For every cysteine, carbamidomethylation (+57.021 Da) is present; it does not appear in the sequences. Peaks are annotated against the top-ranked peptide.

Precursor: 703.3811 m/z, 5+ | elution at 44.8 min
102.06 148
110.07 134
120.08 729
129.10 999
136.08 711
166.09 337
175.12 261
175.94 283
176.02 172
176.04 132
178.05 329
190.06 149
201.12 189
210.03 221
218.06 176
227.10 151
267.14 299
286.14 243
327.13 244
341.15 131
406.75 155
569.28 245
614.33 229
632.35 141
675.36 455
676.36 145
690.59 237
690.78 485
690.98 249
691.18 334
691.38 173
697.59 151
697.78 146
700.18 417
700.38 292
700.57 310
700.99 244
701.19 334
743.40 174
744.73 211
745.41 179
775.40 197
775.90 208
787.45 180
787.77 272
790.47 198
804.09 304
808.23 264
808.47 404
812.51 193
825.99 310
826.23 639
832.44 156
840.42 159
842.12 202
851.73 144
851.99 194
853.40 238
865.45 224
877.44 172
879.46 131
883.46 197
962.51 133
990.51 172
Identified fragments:
175.12 y1
632.35 y5
775.40 y13^2
744.73 y19^3
787.45 y20^3
877.44 b8
990.51 b9
743.40 y13-CH4SO^2
102.06 E immonium
120.08 F immonium
136.08 Y immonium
775.90 y13^2 M+1
Proposed sequence: GMFRTVGQLYKEQLAKLM(ox)ATLRNTNPNFVR (toss-up, 60%); alternatively something unlisted (toss-up, 40%)
Measured neutral mass: 3511.869 Da

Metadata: Organism: Homo sapiens. Sample conditions: strain: HUVEC; material: endothelial cell lysate immunoprecipitate; treatment: VEGF; time: 60 min; extract: control IP (mouse IgG); method: nanoLC-MS/MS Q Exactive, label-free DDA. Digestion protease: trypsin. Peptide fragmentation: HCD.